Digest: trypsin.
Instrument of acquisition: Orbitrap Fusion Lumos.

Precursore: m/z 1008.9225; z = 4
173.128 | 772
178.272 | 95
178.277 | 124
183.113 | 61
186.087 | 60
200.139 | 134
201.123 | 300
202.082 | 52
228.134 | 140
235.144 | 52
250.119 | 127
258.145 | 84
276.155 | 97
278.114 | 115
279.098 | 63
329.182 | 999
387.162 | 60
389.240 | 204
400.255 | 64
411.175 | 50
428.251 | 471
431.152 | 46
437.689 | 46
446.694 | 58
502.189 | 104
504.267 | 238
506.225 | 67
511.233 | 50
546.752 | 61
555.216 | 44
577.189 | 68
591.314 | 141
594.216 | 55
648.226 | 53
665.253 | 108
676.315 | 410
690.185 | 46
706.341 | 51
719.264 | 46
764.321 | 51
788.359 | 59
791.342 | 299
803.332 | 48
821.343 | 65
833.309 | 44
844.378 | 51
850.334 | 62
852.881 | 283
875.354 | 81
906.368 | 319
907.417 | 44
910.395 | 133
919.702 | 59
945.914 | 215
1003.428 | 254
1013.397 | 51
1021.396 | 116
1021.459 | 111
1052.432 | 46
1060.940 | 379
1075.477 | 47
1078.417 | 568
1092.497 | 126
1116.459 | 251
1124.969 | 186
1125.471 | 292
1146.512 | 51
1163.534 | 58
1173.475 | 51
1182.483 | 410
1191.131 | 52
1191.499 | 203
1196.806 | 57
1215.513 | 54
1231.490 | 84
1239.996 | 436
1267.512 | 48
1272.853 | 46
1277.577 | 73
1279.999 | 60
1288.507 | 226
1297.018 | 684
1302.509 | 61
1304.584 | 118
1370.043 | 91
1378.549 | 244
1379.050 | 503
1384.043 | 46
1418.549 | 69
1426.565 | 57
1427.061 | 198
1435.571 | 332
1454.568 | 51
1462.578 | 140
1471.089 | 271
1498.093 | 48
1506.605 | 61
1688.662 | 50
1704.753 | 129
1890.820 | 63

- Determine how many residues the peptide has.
  Residue count: 36.

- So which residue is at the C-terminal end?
  Lysine, K.

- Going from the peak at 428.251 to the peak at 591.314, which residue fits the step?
  Gap of 163.063 observed, consistent with residue mass 163.063 for tyrosine (Y).

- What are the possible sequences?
  SIQVYN[Deamidated]SNNAANYNDDQDDADERDLLGDDDGDDLEK
Certainty: 90%
Other contenders: SIQVYNSN[Deamidated]NAANYNDDQDDADERDLLGDDDGDDLEK (prob. 10%)
The site of the modification is ambiguous.

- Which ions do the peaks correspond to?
  a2	173.128
b2-H2O	183.113
internal NA	186.087
internal QV-CO	200.139
b2	201.123
internal SN	202.082
internal QV	228.134
internal NY-CO	250.119
y2-H2O	258.145
y2	276.155
internal NY	278.114
internal YN[Deamidated]	279.098
b3	329.182
internal SNNA	387.162
y3	389.240
a4	400.255
b4	428.251
internal N[Deamidated]SNN	431.152
y4	504.267
internal QVYN[Deamidated]	506.225
b5	591.314
y6	676.315
b6	706.341
y14++	788.359
y7	791.342
y15++	852.881
y8	906.368
b8	907.417
y16++	910.395
y17++	945.914
y18++	1003.428
y9	1021.396
b9	1021.459
y19-NH3++	1052.432
y19++	1060.940
b10-NH3	1075.477
y10	1078.417
b10	1092.497
y20-NH3++	1116.459
y20++	1124.969
y20++ isotope	1125.471
b11-NH3	1146.512
b11	1163.534
y21++	1182.483
y11	1191.499
y22-NH3++	1231.490
y22++	1239.996
b12	1277.577
y23-NH3++	1288.507
y23++	1297.018
y12	1304.584
y24-NH3++	1370.043
y24++	1378.549
y24++ isotope	1379.050
y25-H2O++	1426.565
y25-NH3++	1427.061
y25++	1435.571
y26-NH3++	1462.578
y26++	1471.089
y27-NH3++	1498.093
y27++	1506.605
y15	1704.753
y17	1890.820

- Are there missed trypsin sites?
  n = 1; after R23.